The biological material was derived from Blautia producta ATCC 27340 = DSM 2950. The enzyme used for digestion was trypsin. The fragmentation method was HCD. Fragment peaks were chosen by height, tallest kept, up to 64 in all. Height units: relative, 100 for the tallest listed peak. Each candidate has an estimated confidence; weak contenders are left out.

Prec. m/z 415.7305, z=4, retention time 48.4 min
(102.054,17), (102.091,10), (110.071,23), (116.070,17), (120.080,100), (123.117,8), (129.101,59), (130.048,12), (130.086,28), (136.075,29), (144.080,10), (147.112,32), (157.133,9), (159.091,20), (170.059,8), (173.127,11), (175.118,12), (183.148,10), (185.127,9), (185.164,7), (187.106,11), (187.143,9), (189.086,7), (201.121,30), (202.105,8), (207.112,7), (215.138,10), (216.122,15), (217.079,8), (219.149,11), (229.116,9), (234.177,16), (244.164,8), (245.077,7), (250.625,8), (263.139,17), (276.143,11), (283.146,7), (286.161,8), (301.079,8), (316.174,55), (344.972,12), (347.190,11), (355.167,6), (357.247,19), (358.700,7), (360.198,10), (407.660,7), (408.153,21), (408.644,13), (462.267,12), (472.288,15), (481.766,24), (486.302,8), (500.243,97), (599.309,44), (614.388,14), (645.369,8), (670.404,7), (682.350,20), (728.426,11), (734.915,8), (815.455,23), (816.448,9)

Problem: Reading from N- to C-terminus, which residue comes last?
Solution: Lysine, i.e. K.

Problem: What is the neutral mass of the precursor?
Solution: 1658.893 Da, the result of (m/z minus 1.00728) times 4.

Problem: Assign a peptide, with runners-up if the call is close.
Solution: IRDDVVFSNKEPLK, 99%

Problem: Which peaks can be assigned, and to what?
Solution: 147.112 = y1+ +K, 357.247 = y3+ +PL, 614.388 = y5+ +KE, 728.426 = y6+ +N, 815.455 = y7+ +S, 481.766 = y8++ +F, 500.243 = b4+, 250.625 = b4++, 599.309 = b5+ +V, 129.101 = y1-H2O+, 130.086 = y1-NH3+, 102.054 = imm E, 120.080 = imm F

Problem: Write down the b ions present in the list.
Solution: b4 and b5.